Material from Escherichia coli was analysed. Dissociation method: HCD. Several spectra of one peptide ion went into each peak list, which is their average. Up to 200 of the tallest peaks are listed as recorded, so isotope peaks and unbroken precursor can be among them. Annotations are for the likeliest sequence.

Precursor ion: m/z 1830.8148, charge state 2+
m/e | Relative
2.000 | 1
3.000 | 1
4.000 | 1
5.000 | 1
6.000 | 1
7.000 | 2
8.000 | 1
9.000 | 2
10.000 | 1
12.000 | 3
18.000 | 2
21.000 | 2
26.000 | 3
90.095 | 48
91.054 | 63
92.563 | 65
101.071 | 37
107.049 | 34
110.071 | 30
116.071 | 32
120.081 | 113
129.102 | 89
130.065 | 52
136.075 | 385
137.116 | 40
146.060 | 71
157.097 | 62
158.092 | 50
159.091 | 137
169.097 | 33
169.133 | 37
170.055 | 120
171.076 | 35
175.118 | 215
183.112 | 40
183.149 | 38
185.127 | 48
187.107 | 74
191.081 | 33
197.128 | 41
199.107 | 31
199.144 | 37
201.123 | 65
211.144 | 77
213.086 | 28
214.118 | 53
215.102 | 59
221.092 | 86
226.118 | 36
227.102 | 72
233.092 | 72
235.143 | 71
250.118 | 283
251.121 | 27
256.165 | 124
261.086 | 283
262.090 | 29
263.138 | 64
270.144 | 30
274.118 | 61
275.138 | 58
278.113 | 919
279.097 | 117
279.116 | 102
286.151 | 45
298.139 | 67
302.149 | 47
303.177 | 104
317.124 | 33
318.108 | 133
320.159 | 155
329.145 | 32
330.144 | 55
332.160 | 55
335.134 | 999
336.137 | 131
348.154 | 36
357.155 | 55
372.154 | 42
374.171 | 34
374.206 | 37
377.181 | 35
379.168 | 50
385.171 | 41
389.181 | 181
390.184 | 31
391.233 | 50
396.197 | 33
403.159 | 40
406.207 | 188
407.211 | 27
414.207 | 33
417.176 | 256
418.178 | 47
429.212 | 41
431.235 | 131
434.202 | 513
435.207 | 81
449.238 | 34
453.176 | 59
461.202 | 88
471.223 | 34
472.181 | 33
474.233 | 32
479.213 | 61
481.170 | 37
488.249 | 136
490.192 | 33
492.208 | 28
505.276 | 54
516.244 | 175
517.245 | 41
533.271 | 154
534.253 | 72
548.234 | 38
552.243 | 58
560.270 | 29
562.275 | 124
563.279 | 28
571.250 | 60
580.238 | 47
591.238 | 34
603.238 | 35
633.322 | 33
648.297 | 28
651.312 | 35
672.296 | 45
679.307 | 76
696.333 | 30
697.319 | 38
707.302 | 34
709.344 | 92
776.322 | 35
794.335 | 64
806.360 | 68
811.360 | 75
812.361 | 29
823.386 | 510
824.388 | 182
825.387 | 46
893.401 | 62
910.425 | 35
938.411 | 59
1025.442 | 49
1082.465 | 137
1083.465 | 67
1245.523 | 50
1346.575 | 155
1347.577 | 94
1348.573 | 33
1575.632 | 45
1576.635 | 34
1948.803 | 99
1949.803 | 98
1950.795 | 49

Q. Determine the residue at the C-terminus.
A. Arginine (R).

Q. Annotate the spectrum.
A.
ion	m/z
y1	175.118
y2	303.177
y3	431.235
y4	562.275
y5	709.344
y6	823.386
y7	938.411
y8	1025.442
y9	1082.465
y10	1245.523
y11	1346.575
y14	1575.632
y17	1948.803
b2	278.113
b3	335.134
b4	434.202
b5	533.271
b6	696.333
b7	811.360
b8	910.425
y1-NH3	158.092
y2-NH3	286.151
y3-NH3	414.207
y6-NH3	806.360
b2-NH3	261.086
b3-H2O	317.124
b3-NH3	318.108
b4-NH3	417.176
b5-NH3	516.244
b6-NH3	679.307
b7-NH3	794.335
b8-NH3	893.401
a2	250.118
a4	406.207
a5	505.276
int(GV-CO)	129.102
int(GV)	157.097
int(VT-H2O)	183.112
int(LP-CO)	183.149
int(DV-CO)	187.107
int(PE-CO)	199.107
int(VV)	199.144
int(VT)	201.123
int(LP)	211.144
int(DV)	215.102
int(YG)	221.092
int(PE)	227.102
int(VY-CO)	235.143
int(FM-CO)	251.121
int(GVV)	256.165
int(VY)	263.138
int(SW)	274.118
int(YD)	279.097
int(FM)	279.116
int(YGV)	320.159
int(PEF)	374.171
int(WTD)	403.159
int(VTSW)	474.233
int(YDVT)	479.213
int(SWTD)	490.192
int(PEFGGD)	603.238
immonium Q	101.071
immonium F	120.081
immonium Y	136.075
immonium W	159.091
b2-NH3 M+1	262.090
b3 M+1	336.137
a4 M+1	407.211
b4-NH3 M+1	418.178
b4 M+1	435.207
b5-NH3 M+1	517.245
y4 M+1	563.279
b7 M+1	812.361
y6 M+1	824.388
y6 M+2	825.387
y9 M+1	1083.465
y11 M+1	1347.577
y11 M+2	1348.573
y14 M+1	1576.635
y17 M+1	1949.803
y17 M+2	1950.795

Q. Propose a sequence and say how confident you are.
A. {"NYGVVYDVTSWTDVLPEFGGDTYGSDNFMQQR": "99%"}